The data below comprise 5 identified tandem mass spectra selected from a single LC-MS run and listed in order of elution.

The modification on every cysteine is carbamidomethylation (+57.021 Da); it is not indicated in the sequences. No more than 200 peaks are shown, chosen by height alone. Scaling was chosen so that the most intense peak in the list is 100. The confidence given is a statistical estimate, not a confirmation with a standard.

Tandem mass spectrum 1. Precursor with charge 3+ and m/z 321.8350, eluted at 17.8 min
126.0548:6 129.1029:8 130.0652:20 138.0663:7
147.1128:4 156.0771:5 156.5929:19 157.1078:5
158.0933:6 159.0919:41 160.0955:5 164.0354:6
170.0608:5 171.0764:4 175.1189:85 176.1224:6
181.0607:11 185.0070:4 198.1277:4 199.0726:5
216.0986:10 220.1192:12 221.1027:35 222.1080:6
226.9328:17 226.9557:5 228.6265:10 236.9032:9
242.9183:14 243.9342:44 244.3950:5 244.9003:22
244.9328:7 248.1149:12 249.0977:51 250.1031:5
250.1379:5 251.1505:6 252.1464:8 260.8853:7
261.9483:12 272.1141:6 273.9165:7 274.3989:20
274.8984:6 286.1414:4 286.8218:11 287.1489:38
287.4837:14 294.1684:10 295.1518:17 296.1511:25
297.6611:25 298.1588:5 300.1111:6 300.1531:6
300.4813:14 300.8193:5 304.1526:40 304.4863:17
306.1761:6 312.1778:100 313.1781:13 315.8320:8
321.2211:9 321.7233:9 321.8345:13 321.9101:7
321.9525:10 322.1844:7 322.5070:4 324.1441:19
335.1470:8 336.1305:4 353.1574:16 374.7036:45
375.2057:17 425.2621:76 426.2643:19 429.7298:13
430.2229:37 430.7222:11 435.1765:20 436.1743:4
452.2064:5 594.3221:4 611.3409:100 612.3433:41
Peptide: SQHWLHR
Match probability: 99%
Annotated peaks: 611.34: y(4); 312.18: y(2); 175.12: y(1); 425.26: y(3); 374.70: y(5)(2+); 612.34: y(4) M+1; 159.09: Imm-W; 430.22: y(6)-17(2+); 296.15: internal HW-28; 297.66: y(4)-17(2+); 156.59: y(2)(2+); 324.14: internal HW; 426.26: y(3) M+1; 375.21: y(5)(2+) M+1; 295.15: y(2)-17; 353.16: b(3); 313.18: y(2) M+1; 321.83: parent(3+); 430.72: y(6)-17(2+) M+1; 294.17: y(2)-18; 216.10: b(2); 335.15: b(3)-18; 315.83: parent-18(3+); 176.12: y(1) M+1; 306.18: y(4)(2+); 158.09: y(1)-17; 251.15: internal LH; 250.14: y(5)(3+); 157.11: y(1)-18; 452.21: internal QHW; 199.07: b(2)-17; 160.10: Imm-W M+1; 336.13: b(3)-17

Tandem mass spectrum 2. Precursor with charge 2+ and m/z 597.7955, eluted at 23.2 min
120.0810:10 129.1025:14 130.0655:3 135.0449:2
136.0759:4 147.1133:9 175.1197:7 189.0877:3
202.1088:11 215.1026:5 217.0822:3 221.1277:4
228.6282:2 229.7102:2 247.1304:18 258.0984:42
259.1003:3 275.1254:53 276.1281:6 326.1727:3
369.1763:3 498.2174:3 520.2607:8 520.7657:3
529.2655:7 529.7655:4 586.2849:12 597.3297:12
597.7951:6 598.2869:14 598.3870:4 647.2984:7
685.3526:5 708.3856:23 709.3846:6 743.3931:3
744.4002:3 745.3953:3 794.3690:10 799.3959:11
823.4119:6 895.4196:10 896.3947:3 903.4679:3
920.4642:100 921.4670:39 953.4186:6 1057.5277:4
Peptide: HHPDLIFCR
Match probability: 99%
Annotated peaks: 920.46: y(7); 275.13: b(2); 921.47: y(7) M+1; 708.39: y(5); 247.13: a(2); 120.08: Imm-F; 520.26: y(8)-18(2+); 529.27: y(8)(2+); 175.12: y(1); 597.80: parent(2+); 823.41: y(6); 709.38: y(5) M+1; 276.13: b(2) M+1; 529.77: y(8)(2+) M+1; 1057.53: y(8); 326.17: internal PDL; 520.77: y(8)-18(2+) M+1

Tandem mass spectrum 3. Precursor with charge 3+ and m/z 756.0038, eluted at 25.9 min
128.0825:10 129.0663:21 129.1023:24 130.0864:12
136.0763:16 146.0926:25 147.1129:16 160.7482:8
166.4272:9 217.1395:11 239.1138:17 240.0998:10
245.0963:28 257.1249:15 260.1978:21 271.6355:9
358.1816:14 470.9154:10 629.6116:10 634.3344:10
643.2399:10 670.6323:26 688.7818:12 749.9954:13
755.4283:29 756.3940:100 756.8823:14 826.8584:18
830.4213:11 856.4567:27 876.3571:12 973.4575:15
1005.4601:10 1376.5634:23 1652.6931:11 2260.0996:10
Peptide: QQPM[Oxidation]IYICGECHTENEIK
Match probability: 90%
Annotated peaks: 245.10: internal PM[Oxidation]; 670.63: y(16)(3+); 129.10: y(1)-18; 1376.56: y(11); 260.20: y(2); 826.86: y(13)(2+); 239.11: b(2)-18; 136.08: Imm-Y; 147.11: y(1); 257.12: b(2); 358.18: y(6)-18(2+); 750.00: parent-18(3+); 130.09: y(1)-17; 688.78: y(11)(2+); 1652.69: y(13); 240.10: b(2)-17

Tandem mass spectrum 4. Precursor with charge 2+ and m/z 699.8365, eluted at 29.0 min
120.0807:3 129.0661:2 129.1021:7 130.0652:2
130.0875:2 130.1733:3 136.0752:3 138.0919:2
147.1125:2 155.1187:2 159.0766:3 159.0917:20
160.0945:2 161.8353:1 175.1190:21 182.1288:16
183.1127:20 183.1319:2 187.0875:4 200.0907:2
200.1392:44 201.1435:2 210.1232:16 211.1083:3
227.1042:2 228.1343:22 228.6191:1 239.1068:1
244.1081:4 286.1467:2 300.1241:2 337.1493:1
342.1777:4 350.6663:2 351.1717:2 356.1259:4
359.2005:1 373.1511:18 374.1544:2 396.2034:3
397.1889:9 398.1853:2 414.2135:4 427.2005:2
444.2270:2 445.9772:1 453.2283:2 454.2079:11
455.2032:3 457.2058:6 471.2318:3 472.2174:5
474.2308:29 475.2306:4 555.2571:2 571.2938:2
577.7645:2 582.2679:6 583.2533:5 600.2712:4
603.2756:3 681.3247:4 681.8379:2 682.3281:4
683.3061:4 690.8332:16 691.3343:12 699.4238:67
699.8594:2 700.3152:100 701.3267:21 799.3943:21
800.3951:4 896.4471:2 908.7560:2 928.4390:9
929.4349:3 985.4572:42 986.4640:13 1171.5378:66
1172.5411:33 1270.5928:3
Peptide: QVWGEVPEPSDR
Match probability: 99%
Annotated peaks: 1171.54: y(10); 200.14: a(2); 985.46: y(9); 1172.54: y(10) M+1; 474.23: y(4); 228.13: b(2); 175.12: y(1); 799.39: y(7); 159.09: Imm-W; 373.15: internal WGE; 690.83: parent-18(2+); 210.12: b(2)-18; 986.46: y(9) M+1; 691.33: parent-18(2+) M+1; 454.21: b(4)-17; 397.19: b(3)-17; 928.44: y(8); 582.27: b(5)-18; 457.21: y(4)-17; 472.22: internal VWGE; 583.25: b(5)-17; 244.11: internal WG; 414.21: b(3); 475.23: y(4) M+1; 800.40: y(7) M+1; 683.31: y(6)-17; 471.23: b(4); 396.20: b(3)-18; 603.28: y(5); 211.11: b(2)-17; 929.43: y(8) M+1; 201.14: a(2) M+1; 160.09: Imm-W M+1; 453.23: b(4)-18; 227.10: internal PE; 350.67: y(6)(2+); 577.76: y(10)-17(2+); 374.15: internal WGE M+1; 351.17: y(6)(2+) M+1

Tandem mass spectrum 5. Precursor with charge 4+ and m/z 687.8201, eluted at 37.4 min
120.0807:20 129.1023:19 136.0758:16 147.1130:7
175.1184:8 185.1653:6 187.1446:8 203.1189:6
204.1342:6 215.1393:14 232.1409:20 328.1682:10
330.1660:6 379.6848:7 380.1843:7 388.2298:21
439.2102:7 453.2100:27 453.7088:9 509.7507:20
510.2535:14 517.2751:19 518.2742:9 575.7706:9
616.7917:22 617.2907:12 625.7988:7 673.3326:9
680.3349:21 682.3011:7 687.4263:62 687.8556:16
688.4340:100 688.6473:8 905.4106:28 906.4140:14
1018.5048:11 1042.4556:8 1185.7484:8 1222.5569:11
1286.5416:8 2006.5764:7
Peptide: HAHLTDTEIMTLVDETNM[Oxidation]YEGVGR
Match probability: 90%
Annotated peaks: 905.41: b(8); 453.21: b(8)(2+); 616.79: b(11)-18(2+); 680.33: y(6); 388.23: y(4); 232.14: y(2); 509.75: b(9)(2+); 517.28: y(5); 136.08: Imm-Y; 215.14: internal LT; 906.41: b(8) M+1; 510.25: b(9)(2+) M+1; 617.29: b(11)-18(2+) M+1; 1018.50: b(9); 518.27: y(5) M+1; 453.71: b(8)(2+) M+1; 673.33: b(12)-18(2+); 1042.46: y(9); 1286.54: y(11); 175.12: y(1); 187.14: internal LT-28; 379.68: b(7)-18(2+); 380.18: b(7)-18(2+) M+1; 625.80: b(11)(2+); 330.17: internal LTD

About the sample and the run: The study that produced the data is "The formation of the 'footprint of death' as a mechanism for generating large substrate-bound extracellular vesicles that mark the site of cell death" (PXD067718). The specimen is from Homo sapiens. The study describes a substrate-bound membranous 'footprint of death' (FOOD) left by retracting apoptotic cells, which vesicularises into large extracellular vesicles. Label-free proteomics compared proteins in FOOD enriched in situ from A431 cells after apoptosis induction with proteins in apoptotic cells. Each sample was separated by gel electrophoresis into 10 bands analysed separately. Sample details: strain: A431; treatment: BH3-mimetic cocktail (ABT-737 plus S63845); dose: 2.5 µM ABT-737, 0.5 µM S63845. Enzymatic digestion was performed using trypsin. Fragmentation by HCD; spectra measured on Orbitrap Eclipse.